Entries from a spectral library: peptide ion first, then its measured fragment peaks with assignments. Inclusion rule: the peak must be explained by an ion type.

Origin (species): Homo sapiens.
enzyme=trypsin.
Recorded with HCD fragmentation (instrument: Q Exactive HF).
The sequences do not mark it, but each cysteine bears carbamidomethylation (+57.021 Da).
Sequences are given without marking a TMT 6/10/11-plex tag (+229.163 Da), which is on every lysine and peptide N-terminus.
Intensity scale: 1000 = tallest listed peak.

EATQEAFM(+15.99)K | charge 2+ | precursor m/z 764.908
(230.170 1000) [cleaved tag] (331.218 214) [a1] (359.212 436) [b1]
(376.276 282) [y1] (402.255 116) [a2] (430.250 224) [b2]
(459.313 242) [y2-CH4SO] (503.302 58) [a3] (531.297 161) [b3]
(606.381 166) [y3-CH4SO] (631.361 79) [a4] (659.356 209) [b4]
(677.418 209) [y4-CH4SO] (732.908 712) [precursor-CH4SO^2] (760.404 117) [a5]
(788.398 409) [b5] (806.460 96) [y5-CH4SO] (859.435 325) [b6]
(978.509 236) [a7] (1006.504 167) [b7] (1035.567 74) [y7-CH4SO]
(1106.607 102) [y8-CH4SO]
ID confidence: 0.99